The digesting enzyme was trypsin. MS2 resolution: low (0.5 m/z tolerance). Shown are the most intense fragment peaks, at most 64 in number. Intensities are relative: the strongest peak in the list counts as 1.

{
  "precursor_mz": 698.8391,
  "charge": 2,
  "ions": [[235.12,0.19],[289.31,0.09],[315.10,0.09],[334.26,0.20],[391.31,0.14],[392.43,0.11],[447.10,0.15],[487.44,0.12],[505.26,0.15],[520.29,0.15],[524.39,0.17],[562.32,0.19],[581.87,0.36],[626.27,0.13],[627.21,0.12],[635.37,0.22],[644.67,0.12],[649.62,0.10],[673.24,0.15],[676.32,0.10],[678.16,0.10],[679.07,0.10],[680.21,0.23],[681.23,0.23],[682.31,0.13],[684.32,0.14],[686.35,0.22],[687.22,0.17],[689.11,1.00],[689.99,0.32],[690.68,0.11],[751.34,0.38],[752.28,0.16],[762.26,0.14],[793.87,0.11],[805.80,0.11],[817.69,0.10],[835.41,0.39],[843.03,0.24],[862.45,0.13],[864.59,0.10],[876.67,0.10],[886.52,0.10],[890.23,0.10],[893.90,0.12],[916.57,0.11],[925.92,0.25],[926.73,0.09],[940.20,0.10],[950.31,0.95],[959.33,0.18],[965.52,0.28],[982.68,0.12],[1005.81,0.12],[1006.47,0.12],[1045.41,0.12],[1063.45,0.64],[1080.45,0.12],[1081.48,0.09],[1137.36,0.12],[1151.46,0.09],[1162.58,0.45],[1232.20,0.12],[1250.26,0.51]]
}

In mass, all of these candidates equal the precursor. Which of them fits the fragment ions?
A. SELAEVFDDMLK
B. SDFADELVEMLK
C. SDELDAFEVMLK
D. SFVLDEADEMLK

SFVLDEADEMLK, choice D. The matched b and y ions number 4 for A, 6 for B, 4 for C and 16 for D.

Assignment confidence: 0.99
Explained peaks:
391.31 → y3
520.29 → y4
635.37 → y5
835.41 → y7
950.31 → y8
1063.45 → y9
1162.58 → y10
581.87 → y10²⁺
235.12 → b2
334.26 → b3
447.10 → b4
562.32 → b5
762.26 → b7
1006.47 → b9
1137.36 → b10
673.24 → b6-H2O